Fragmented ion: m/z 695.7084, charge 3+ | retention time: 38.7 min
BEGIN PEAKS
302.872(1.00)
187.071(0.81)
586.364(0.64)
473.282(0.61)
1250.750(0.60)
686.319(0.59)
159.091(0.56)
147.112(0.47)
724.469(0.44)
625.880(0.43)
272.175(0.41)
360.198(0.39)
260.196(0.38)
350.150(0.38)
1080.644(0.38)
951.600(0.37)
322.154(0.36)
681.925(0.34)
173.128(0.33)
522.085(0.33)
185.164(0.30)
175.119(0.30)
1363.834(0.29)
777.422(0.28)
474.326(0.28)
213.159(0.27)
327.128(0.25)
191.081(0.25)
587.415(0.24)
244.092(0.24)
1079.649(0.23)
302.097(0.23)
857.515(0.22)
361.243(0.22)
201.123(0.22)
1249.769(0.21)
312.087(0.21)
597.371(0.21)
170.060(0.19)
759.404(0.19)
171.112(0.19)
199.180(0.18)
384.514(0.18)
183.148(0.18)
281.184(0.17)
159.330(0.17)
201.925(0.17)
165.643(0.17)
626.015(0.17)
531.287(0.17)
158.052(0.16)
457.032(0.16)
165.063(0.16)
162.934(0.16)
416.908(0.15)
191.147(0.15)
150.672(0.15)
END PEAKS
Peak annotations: 147.112 y1+ | 159.091 immonium W | 187.071 b2+ | 244.092 b3+ | 260.196 y2+ | 302.097 int(DGE) | 361.243 y3+ | 474.326 y4+ | 587.415 y5+ | 597.371 y10++ | 625.880 y11++ | 724.469 y6+ | 951.600 y8+ | 1080.644 y9+ | 1250.750 y11+ | 1363.834 y12+
Call: ADGEYWLGLQ(deam)NLHLLTLK
Posterior probability: 70%
Could also be: ADGEYWLGLQNLHLLTLK as its M+1 isotope, probability 15%; something else, probability 15%
A deamidated peptide is hard to tell from a heavier isotope of the unmodified one.
From protein: Microfibril-associated glycoprotein 4 (Mfap4, Q9D1H9) | Protein positions: 108-125 | Taxon: Mus musculus

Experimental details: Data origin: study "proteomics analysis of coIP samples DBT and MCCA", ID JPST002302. The material is from Mus musculus. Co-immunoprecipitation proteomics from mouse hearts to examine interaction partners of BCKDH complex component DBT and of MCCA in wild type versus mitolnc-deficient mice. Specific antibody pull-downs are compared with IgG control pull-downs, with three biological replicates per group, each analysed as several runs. Sample conditions: genotype: wild type; treatment: anti-MCCA antibody pull-down. The peptides result from digestion with trypsin. Acquired on Q Exactive with HCD.